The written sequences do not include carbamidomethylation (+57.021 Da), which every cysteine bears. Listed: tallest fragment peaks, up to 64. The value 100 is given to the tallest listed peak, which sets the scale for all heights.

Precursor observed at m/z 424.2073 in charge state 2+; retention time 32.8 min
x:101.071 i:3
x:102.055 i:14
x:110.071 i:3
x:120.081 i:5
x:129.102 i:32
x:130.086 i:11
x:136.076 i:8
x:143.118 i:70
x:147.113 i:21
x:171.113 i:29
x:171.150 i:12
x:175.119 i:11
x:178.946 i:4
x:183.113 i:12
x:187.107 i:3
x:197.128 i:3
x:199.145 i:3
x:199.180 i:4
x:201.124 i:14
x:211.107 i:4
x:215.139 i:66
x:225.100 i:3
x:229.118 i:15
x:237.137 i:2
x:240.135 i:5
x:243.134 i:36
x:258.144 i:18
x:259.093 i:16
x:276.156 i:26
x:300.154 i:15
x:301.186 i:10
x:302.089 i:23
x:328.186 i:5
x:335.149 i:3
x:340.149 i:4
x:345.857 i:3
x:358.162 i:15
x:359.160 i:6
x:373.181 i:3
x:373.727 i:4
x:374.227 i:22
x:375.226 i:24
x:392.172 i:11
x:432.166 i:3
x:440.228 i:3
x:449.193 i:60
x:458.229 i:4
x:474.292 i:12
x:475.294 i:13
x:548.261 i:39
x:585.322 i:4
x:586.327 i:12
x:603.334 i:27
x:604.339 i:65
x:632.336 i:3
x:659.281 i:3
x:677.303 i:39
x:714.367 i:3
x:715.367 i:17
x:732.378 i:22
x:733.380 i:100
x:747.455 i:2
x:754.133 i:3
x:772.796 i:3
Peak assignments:
175.119  y1 +R
335.149  y2 +C
392.172  y3 +G
449.193  y4 +G
225.100  y4^2
548.261  y5 +V
677.303  y6 +E
171.113  b2 +GI
300.154  b3 +E
432.166  y4-NH3
143.118  a2
102.055  imm E
Interpretation: GIEVGGCR
Est. probability: 99%
Close rivals: n/a
Chemical formula: C33H58N12O12S; Monoisotopic mass: 846.4018 Da; Protein's organism: Liquorilactobacillus hordei; Measured neutral mass: 846.400 Da; Order not fixed by the main ion series: G1-I2
Likely co-fragmented peptide: IEEVVEK (2+, m/z 423.23): y1 147.113, b2 243.134, y2 276.156, y3 375.226, y4 474.292, y5 603.334, y6 732.378

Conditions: Sample details: organism: Liquorilactobacillus hordei; strain: TMW 1.1822; material: whole culture cells; treatment: none (single culture); time: 10 hour; medium: water kefir medium. Enzyme used for proteolysis: trypsin. The spectra come from Q Exactive HF, and fragmentation was by HCD.